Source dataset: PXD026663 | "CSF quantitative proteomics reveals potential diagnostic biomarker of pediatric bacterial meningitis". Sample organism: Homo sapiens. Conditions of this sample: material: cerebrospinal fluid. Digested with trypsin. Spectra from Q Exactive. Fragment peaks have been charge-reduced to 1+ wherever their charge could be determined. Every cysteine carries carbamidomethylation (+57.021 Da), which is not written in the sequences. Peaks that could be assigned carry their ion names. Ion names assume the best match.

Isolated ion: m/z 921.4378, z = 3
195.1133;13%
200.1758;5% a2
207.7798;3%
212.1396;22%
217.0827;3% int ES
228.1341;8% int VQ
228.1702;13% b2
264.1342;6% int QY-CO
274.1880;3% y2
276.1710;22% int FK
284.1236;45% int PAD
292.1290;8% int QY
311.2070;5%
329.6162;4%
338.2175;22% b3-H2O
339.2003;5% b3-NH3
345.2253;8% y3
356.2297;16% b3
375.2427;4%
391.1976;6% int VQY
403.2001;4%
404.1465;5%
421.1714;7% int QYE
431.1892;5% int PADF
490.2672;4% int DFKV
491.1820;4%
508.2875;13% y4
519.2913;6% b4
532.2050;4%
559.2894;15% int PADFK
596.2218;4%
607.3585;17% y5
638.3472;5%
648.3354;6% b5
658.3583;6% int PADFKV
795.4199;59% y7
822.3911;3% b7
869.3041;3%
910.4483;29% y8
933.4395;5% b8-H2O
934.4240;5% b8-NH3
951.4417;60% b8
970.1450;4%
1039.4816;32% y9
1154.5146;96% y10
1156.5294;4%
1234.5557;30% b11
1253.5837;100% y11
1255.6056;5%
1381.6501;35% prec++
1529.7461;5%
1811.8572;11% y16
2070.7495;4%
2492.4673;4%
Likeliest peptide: KVQYESSEPADFKVDEDGMVYAVR
Match confidence: 0.99
PTMs: none
Calculated monoisotopic mass: 2761.2905 Da
Bonds covered: 16 of 23
Taxon: Homo sapiens
Measured neutral mass: 2761.292 Da
Order not shown by the fragments: K1-V2, P9-D11, F12-K13, G18-M19, V23-R24